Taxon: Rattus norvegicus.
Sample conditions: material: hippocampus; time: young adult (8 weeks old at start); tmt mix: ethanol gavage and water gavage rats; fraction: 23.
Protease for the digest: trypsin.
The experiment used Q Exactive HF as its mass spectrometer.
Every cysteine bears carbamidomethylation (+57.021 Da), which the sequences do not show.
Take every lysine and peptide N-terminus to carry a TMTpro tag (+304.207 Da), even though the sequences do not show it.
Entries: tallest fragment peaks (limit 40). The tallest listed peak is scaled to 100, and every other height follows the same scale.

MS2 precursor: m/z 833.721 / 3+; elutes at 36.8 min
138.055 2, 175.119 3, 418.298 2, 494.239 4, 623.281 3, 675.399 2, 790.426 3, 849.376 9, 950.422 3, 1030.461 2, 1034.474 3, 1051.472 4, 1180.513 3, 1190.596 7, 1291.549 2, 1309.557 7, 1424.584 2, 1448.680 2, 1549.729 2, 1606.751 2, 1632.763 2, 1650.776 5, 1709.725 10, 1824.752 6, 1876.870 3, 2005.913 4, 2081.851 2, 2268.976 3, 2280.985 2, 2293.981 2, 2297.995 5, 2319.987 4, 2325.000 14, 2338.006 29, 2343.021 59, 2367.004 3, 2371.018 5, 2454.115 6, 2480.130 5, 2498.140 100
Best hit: LQEDREDEETTPEEMSTR (prob. 99%)
Modifications: only the fixed ones; Bond coverage: 12 of 17; Source protein: Sestrin 3 (Sesn3, A0ABK0LZQ4); Species: Rattus norvegicus; Order not fixed by the main ion series: Q2-E3, R5-E6, P12-E13, M15-T17
Interpreted peaks: y1 175.119, b1 418.298, y4 494.239, y5 623.281, b3 675.399, b4 790.426, y7 849.376, y8 950.422, y9 1051.472, y10 1180.513, b7 1190.596, y11-18 1291.549, y11 1309.557, y12 1424.584, b9 1448.680, b10 1549.729, b11-18 1632.763, b11 1650.776, y14 1709.725, y15 1824.752, b13 1876.870, b14 2005.913, y17 2081.851